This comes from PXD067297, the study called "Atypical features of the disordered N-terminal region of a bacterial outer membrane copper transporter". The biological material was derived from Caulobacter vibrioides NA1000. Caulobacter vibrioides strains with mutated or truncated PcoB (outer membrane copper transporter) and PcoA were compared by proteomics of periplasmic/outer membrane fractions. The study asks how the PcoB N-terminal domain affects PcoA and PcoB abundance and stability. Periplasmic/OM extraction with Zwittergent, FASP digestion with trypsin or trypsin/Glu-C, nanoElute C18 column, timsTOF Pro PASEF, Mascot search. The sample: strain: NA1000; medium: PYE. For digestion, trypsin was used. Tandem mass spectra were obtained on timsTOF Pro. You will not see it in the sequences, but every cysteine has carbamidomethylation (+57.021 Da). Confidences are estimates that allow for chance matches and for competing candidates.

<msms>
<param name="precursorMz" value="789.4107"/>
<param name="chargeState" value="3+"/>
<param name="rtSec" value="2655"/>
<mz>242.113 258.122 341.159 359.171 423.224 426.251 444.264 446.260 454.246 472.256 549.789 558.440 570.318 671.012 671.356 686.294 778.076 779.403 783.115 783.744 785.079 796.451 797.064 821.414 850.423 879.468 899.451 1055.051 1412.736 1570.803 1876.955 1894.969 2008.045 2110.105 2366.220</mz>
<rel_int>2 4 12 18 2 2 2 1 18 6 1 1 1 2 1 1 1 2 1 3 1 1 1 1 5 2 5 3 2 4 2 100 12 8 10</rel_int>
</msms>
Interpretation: AWTIPVGATGPQAAGVIHTDFEK
Certainty: high
Molecular formula: C108H164N28O32
Calculated monoisotopic mass: 2365.2066 Da
Mass error: +1.5 ppm
Explained intensity: 87%
Backbone bonds with an ion: 8 of 22
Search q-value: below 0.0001
Taxon: Caulobacter vibrioides
Peak annotations: 1894.969 y19 | 454.246 b4-18 | 359.171 b3 | 341.159 b3-18 | 2008.045 y20 | 2366.220 precursor | 472.256 b4 | 899.451 y18^2 | 1570.803 y15 | 258.122 b2 | 1055.051 y21^2 | 783.744 precursor-17^3 | 444.264 a4 | 1412.736 y13 | 879.468 b9-18 | 1876.955 y19-18 | 423.224 y3 | 821.414 y16^2 | 549.789 y10-18^2